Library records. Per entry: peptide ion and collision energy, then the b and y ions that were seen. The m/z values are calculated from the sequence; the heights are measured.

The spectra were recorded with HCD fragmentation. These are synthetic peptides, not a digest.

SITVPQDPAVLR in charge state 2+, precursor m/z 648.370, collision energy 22
(175.12 0.014) (y_1); (201.12 0.123) (b_2); (288.20 0.014) (y_2); (302.17 0.205) (b_3); (401.24 0.171) (b_4);
(448.25 0.456) (y_8++); (497.79 0.091) (y_9++); (498.29 0.028) (b_5); (548.31 0.057) (y_10++); (555.36 0.042) (y_5);
(670.39 0.021) (y_6); (741.38 0.069) (b_7); (895.50 1.000) (y_8); (994.57 0.059) (y_9); (1095.62 0.058) (y_10)

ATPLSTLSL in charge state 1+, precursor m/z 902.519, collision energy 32
(173.09 0.079) (b_2); (219.13 0.209) (y_2); (270.14 0.180) (b_3); (332.22 0.064) (y_3); (383.23 0.610) (b_4);
(470.26 0.160) (b_5); (520.30 0.120) (y_5); (571.31 0.109) (b_6); (684.39 0.164) (b_7); (730.43 1.000) (y_7)

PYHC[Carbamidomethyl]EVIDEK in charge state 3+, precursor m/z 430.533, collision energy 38
(147.11 0.960) (y_1); (199.59 0.152) (b_3++); (261.12 0.050) (b_2); (276.16 1.000) (y_2); (279.61 0.342) (b_4++);
(344.13 0.637) (b_5++); (391.18 0.821) (y_3); (393.67 0.096) (b_6++); (398.18 0.754) (b_3); (504.27 0.474) (y_4);
(515.24 0.115) (y_8++); (558.21 0.227) (b_4); (603.33 0.174) (y_5); (687.26 0.615) (b_5); (732.38 0.056) (y_6);
(786.32 0.233) (b_6); (892.41 0.117) (y_7)

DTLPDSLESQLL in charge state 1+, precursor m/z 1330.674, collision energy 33
(132.10 0.025) (y_1); (217.08 0.056) (b_2); (245.19 0.036) (y_2); (330.17 0.185) (b_3); (373.24 0.031) (y_3);
(427.22 0.020) (b_4); (460.28 0.019) (y_4); (542.25 1.000) (b_5); (589.32 0.013) (y_5); (629.28 0.395) (b_6);
(742.36 0.159) (b_7); (871.40 0.108) (b_8); (958.44 0.034) (b_9); (1001.51 0.163) (y_9); (1086.49 0.050) (b_10);
(1114.60 0.013) (y_10); (1199.58 0.034) (b_11)

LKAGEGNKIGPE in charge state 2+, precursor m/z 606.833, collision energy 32
(148.06 0.017) (y_1); (242.19 0.391) (b_2); (245.11 0.332) (y_2); (302.13 0.255) (y_3); (313.22 0.158) (b_3);
(370.24 0.017) (b_4); (415.22 0.042) (y_4); (486.24 0.053) (y_10++); (499.29 0.050) (b_5); (543.31 0.094) (y_5);
(550.29 0.754) (y_11++); (657.36 0.059) (y_6); (670.35 0.694) (b_7); (714.38 0.229) (y_7); (798.45 0.138) (b_8);
(843.42 0.063) (y_8); (900.44 0.382) (y_9); (911.53 0.145) (b_9); (968.55 0.115) (b_10); (971.48 1.000) (y_10);
(1099.57 0.021) (y_11)

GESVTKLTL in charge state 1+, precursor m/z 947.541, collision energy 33
(187.07 0.090) (b_2); (233.15 0.031) (y_2); (274.10 0.297) (b_3); (373.17 0.140) (b_4); (474.22 0.342) (b_5);
(474.33 0.231) (y_4); (575.38 0.243) (y_5); (602.31 0.124) (b_6); (674.44 0.044) (y_6); (715.40 1.000) (b_7);
(816.45 0.299) (b_8)